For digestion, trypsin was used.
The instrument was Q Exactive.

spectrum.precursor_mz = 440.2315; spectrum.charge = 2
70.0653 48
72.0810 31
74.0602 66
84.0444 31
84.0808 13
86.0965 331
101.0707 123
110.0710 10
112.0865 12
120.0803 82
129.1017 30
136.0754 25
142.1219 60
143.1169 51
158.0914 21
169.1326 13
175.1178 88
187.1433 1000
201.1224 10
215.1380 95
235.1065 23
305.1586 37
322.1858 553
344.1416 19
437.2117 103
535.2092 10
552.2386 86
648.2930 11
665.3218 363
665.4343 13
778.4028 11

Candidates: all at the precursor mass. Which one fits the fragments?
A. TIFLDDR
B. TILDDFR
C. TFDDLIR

B (TILDDFR).

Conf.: confident
Interpreted peaks:
- 175.1178: y1
- 322.1858: y2
- 437.2117: y3
- 552.2386: y4
- 665.3218: y5
- 778.4028: y6
- 215.1380: b2
- 158.0914: y1-NH3
- 305.1586: y2-NH3
- 535.2092: y4-NH3
- 648.2930: y5-NH3
- 74.0602: a1
- 187.1433: a2
- 344.1416: internal LDD
- 86.0965: imm. L/I
- 112.0865: imm. R-NH3
- 120.0803: imm. F